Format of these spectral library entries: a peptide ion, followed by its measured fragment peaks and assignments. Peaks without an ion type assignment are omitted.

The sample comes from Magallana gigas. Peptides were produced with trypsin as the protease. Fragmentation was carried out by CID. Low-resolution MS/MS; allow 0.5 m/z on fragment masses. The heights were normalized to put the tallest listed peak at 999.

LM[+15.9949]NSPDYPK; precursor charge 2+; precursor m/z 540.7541
226.17 [38] (y2-H2O)
244.28 [148] (y2)
261.17 [151] (b2)
375.25 [59] (b3)
407.37 [171] (y3)
462.32 [99] (b4)
484.45 [189] (y8^2)
522.12 [477] (y4)
532.07 [689] (parent-H2O^2)
619.38 [261] (y5)
620.38 [60] (y5 M+1)
656.25 [26] (b6-H2O)
674.31 [139] (b6)
675.30 [21] (b6 M+1)
706.41 [155] (y6)
707.53 [23] (y6 M+1)
802.47 [63] (y7-H2O)
820.43 [999] (y7)
821.49 [220] (y7 M+1)
837.44 [134] (b7)
838.48 [37] (b7 M+1)
967.41 [28] (y8)
Match probability: 99%

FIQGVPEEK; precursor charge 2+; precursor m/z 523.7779
233.18 [270] (a2)
258.22 [28] (y2-H2O)
261.11 [278] (b2)
384.89 [315] (y7-H2O^2)
389.23 [238] (b3)
393.82 [449] (y7^2)
446.33 [30] (b4)
502.36 [909] (y4)
514.71 [464] (parent-H2O^2)
528.38 [23] (b5-NH3)
545.29 [350] (b5)
546.38 [16] (b5 M+1)
601.37 [62] (y5)
640.30 [193] (y6-H2O)
658.41 [847] (y6)
659.60 [26] (y6 M+1)
768.49 [41] (y7-H2O)
769.47 [185] (y7-NH3)
771.46 [33] (b7)
786.44 [999] (y7)
787.41 [28] (y7 M+1)
900.47 [32] (b8)
Match probability: 99%